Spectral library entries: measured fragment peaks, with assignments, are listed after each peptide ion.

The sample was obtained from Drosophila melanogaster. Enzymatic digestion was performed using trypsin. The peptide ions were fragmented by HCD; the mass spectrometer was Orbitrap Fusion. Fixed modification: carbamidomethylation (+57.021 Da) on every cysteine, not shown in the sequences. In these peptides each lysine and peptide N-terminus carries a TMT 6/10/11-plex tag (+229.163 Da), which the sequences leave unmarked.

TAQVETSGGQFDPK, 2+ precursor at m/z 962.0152
```text
110.07 2
110.78 1
111.25 1
136.61 1
173.15 1
175.16 2
176.16 3
185.55 1
188.16 2
198.15 1
223.93 1
227.96 6
230.17 28 (cleaved tag)
276.62 1
282.25 1
287.19 2
303.22 4 (a_1)
318.21 2
319.21 1
331.22 9 (b_1)
352.51 1
358.23 2
374.26 2 (a_2)
376.28 8 (y_1)
402.25 11 (b_2)
419.28 2
439.05 1
472.33 2
473.33 100 (y_2)
502.32 6 (a_3)
504.90 1
530.31 21 (b_3)
588.36 2 (y_3)
601.39 5 (a_4)
629.38 10 (b_4)
634.28 1
730.43 3 (a_5)
758.42 15 (b_5)
831.47 2 (a_6)
859.47 7 (b_6)
920.51 1 (y_6)
939.99 2
946.50 5 (b_7)
985.52 2 (b_8-H2O)
1003.53 2 (b_8)
1060.55 2 (b_9)
1064.55 3 (y_8)
1099.36 1
1165.60 2 (y_9)
1188.60 5 (b_10)
1335.67 2 (b_11)
1393.71 2 (y_11)
1432.69 3 (b_12-H2O)
1433.68 2 (b_12-NH3)
1450.70 19 (b_12)
1693.85 1
1761.41 1
1765.89 2
1768.91 2
```
Reliability: 0.99

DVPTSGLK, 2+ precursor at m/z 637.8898
```text
110.07 1
159.13 1
171.11 2 (int GL)
173.15 3
175.12 2
175.16 1
176.16 4
186.15 2
188.16 5
199.11 3 (int PT)
227.96 2
230.17 41 (cleaved tag)
247.20 2
248.18 2
268.13 2
273.21 13
343.16 2 (int PTSG)
344.19 2
345.20 100 (b_1)
376.27 25 (y_1)
416.27 39 (a_2)
428.25 3
444.26 40 (b_2)
456.24 3 (int PTSGL)
475.29 1
489.36 6 (y_2)
497.33 1
541.32 3 (b_3)
546.38 14 (y_3)
598.34 1
602.35 2
614.37 2 (a_4)
615.88 2
628.88 3 (precursor-H2O^2)
633.41 17 (y_4)
642.36 6 (b_4)
673.39 6
676.40 3
677.39 4
701.40 3 (a_5)
711.39 1 (b_5-H2O)
716.45 2 (y_5-H2O)
729.40 5 (b_5)
734.46 12 (y_5)
744.44 1
768.41 2 (b_6-H2O)
772.46 2
773.46 2
776.46 2
786.42 9 (b_6)
787.49 2
813.50 4 (y_6-H2O)
831.51 77 (y_6)
871.51 4 (a_7)
899.50 6 (b_7)
917.51 3
930.58 16 (y_7)
1045.61 8
1098.63 2
1099.62 3
1102.64 2
1116.65 26
1119.66 13
1120.65 14
```
Reliability: 0.99

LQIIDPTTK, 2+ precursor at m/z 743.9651
```text
110.07 3
120.08 7
136.08 9
143.12 4
159.24 3
173.15 4
175.12 5
176.16 4
186.15 4
188.16 3
213.63 3
227.96 19
230.17 63 (cleaved tag)
286.08 3
313.24 3
315.26 13 (a_1)
323.61 3
335.14 3
339.83 3
343.25 30 (b_1)
348.08 3
376.28 18 (y_1)
396.45 4
402.25 6
415.97 4
443.32 5 (a_2)
458.28 4
471.31 59 (b_2)
473.33 3
474.33 4
477.32 12 (y_2)
494.66 3
503.98 5
556.40 10 (a_3)
578.37 8 (y_3)
584.40 30 (b_3)
621.34 4
631.39 5
671.36 7
675.42 100 (y_4)
697.48 13 (b_4)
713.44 3
734.44 10
790.45 12 (y_5)
806.42 15
812.51 51 (b_5)
834.42 6
872.95 4
903.54 11 (y_6)
1016.61 4 (y_7)
1144.68 3 (y_8)
1218.61 4
1328.80 5
1329.80 7
1331.80 4
```
Reliability: 0.99